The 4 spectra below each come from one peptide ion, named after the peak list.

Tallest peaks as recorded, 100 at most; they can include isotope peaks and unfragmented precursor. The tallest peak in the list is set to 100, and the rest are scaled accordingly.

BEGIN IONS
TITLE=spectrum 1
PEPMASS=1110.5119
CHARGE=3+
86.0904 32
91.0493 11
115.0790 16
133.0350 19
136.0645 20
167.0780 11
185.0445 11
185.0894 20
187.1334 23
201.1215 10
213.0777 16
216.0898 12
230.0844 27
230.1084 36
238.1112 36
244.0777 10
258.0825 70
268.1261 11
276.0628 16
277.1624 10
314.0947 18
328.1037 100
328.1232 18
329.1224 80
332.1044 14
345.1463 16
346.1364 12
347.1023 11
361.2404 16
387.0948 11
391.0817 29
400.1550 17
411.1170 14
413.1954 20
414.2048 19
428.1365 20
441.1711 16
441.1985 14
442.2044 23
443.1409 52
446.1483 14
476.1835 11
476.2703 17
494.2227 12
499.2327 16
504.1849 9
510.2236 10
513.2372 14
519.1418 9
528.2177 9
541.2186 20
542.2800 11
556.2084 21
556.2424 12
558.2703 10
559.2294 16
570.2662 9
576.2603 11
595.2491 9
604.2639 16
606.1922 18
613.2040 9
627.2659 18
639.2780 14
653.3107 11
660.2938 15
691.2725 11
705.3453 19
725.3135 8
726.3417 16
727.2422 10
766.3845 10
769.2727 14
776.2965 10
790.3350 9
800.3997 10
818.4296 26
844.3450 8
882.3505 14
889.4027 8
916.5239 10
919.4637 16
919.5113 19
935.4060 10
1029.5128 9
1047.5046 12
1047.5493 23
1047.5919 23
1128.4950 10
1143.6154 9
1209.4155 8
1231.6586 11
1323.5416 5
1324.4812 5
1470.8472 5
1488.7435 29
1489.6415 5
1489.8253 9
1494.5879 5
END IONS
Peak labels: 1488.7435 -> y14, 818.4296 -> y7, 1047.5493 -> y10, 705.3453 -> y6, 476.2703 -> y4, 726.3417 -> b7, 919.4637 -> y8, 361.2404 -> y3, 1047.5046 -> y19-NH3++, 268.1261 -> b3-H2O, 1231.6586 -> y12, 800.3997 -> y7-H2O, 595.2491 -> b6-H2O, 1029.5128 -> y10-H2O, 1143.6154 -> y11-NH3, 889.4027 -> b8, 1494.5879 -> b13
Top hit: AVDPDDIYSQDC[+57.0215]DIYAPC[+57.0215]ALGATINDDTIK
Probability: 0.90
Formula: C141H217N35O54S2 | Theoretical neutral mass: 3328.4752 Da | Mass error: +11.6 ppm | Protein match: Leucine dehydrogenase (yqiT, P54531) | Protein positions: 220-249 | Measured neutral mass: 3328.514 Da | Residues whose order the peaks leave open: A1-I7, S9-D13, I14-A16, P17-C18, A19-L20, G21-A22, N25-D26, T28-K30

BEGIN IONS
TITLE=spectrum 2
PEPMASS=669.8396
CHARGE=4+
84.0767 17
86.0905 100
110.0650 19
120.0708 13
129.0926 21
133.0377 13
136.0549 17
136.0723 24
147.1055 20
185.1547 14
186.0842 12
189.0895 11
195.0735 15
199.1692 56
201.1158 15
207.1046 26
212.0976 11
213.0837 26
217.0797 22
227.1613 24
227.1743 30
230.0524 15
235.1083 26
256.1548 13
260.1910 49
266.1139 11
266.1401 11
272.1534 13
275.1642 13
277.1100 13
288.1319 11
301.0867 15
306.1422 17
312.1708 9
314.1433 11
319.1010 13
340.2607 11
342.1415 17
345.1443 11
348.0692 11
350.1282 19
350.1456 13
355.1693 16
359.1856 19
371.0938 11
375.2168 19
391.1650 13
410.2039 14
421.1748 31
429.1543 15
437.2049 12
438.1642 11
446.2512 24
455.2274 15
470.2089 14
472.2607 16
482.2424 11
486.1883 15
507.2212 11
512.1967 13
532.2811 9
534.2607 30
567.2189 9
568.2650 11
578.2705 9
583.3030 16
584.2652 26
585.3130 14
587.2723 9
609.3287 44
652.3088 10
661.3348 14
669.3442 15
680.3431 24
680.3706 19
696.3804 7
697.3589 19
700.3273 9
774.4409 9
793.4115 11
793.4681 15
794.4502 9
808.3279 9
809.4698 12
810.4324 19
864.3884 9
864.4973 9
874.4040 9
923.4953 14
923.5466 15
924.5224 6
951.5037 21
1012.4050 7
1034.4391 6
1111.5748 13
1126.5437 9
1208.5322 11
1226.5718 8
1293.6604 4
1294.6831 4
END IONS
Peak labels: 609.3287 -> y5, 227.1743 -> b2, 951.5037 -> y9, 375.2168 -> y3, 680.3706 -> y6, 923.4953 -> b8, 809.4698 -> b7, 340.2607 -> b3, 864.4973 -> y8
Top hit: ILIFGHQNPDTDTIC[+57.0215]SAIAYADLK
Probability: 0.90
Formula: C119H186N30O38S | Theoretical neutral mass: 2675.3265 Da | Mass error: +1.0 ppm | Protein match: Manganese-dependent inorganic pyrophosphatase (ppaC, P37487) | Protein positions: 4-27 | Measured neutral mass: 2675.329 Da | Residues whose order the peaks leave open: F4-Q7, P9-C15, A17-I18, Y20-A21, D22-K24

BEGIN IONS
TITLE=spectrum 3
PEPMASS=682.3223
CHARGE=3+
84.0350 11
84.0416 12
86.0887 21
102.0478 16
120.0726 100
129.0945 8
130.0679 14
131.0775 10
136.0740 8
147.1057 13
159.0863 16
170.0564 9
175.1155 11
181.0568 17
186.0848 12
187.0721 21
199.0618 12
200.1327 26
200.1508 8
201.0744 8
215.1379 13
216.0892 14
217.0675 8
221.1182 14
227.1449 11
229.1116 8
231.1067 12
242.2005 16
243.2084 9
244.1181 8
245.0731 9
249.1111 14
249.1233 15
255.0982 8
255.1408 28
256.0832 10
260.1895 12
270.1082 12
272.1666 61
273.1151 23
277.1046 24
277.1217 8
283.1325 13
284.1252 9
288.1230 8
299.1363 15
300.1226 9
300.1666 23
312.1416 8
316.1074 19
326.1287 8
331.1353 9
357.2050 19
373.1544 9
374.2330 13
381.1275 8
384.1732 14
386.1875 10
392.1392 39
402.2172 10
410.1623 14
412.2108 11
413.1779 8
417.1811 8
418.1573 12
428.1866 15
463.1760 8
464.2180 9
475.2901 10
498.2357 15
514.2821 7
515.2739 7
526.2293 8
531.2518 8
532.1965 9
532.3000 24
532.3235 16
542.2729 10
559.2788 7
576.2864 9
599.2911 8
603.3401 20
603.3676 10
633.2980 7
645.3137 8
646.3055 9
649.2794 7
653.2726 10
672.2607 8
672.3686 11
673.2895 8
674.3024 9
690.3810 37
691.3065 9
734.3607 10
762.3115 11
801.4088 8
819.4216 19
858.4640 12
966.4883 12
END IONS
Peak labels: 690.3810 -> y7, 532.3000 -> y5, 300.1666 -> b2, 603.3401 -> y6, 819.4216 -> y8, 374.2330 -> y3, 966.4883 -> y9, 672.3686 -> y7-H2O, 475.2901 -> y4, 691.3065 -> b5, 576.2864 -> b4, 801.4088 -> y8-H2O, 673.2895 -> b5-H2O, 633.2980 -> y12-H2O++, 515.2739 -> y5-NH3
Top hit: WIFEDAESTFESAGTNIK
Probability: 0.99
Formula: C92H133N21O32 | Theoretical neutral mass: 2043.9426 Da | Mass error: +1.2 ppm | Protein match: Uncharacterized membrane protein YvbJ (yvbJ, O32247) | Protein positions: 444-461 | Measured neutral mass: 2043.945 Da | Residues whose order the peaks leave open: W1-I2, F3-E4, A6-T9, N16-K18

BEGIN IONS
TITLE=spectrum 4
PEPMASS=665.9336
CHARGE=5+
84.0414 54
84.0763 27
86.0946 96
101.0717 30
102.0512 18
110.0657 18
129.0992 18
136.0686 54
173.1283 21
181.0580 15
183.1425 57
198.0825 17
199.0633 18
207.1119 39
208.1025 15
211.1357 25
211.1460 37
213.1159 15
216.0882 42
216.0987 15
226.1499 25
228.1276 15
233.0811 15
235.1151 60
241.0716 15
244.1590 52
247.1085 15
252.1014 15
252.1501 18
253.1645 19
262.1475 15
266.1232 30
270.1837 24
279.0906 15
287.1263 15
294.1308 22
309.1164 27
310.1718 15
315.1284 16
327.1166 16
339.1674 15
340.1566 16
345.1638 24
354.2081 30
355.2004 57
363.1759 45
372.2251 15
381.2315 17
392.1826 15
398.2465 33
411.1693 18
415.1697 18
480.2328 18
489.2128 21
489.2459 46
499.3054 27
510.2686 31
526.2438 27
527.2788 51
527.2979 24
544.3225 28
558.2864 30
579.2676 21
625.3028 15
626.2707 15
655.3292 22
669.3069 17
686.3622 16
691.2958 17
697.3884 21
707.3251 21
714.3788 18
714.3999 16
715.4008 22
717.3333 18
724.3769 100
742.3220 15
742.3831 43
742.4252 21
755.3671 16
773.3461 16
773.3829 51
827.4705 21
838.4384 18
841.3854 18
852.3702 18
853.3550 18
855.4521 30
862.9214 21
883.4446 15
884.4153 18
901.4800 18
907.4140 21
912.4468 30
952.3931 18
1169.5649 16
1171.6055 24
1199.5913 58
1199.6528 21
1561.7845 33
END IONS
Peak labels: 724.3769 -> b6-H2O, 86.0946 -> immonium L/I, 1199.5913 -> b10, 355.2004 -> y3-NH3, 527.2788 -> b9-NH3++, 773.3829 -> y7, 363.1759 -> b6-NH3++, 742.3831 -> b6, 398.2465 -> b3, 1561.7845 -> b13, 510.2686 -> b4-NH3, 101.0717 -> immonium Q, 558.2864 -> y5, 855.4521 -> b7, 912.4468 -> b15++, 526.2438 -> int(PHQY), 527.2979 -> b4, 1171.6055 -> a10, 827.4705 -> a7, 862.9214 -> b14++, 253.1645 -> b2-NH3, 838.4384 -> b7-NH3, 884.4153 -> y8-NH3, 381.2315 -> b3-NH3, 669.3069 -> y6-NH3, 315.1284 -> int(QAD), 755.3671 -> y7-H2O, 392.1826 -> int(LYD), 372.2251 -> y3
Top hit: RLQEQSLQSEPHQYVPLYDIQSQADQPK
Probability: 0.90
Formula: C145H225N41O49 | Theoretical neutral mass: 3324.6375 Da | Mass error: -1.8 ppm | Protein match: Surfactin synthase subunit 3 (srfAC, Q08787) | Protein positions: 320-347 | Measured neutral mass: 3324.632 Da | Residues whose order the peaks leave open: R1-Q3, Q5-S6, Q8-E10, P11-Q13, P16-Q21, S22-Q23, A24-D25, Q26-K28

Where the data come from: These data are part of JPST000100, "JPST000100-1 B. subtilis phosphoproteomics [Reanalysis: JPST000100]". Sample: Bacillus subtilis. For digestion, trypsin was used. Analysis was carried out on TripleTOF 5600.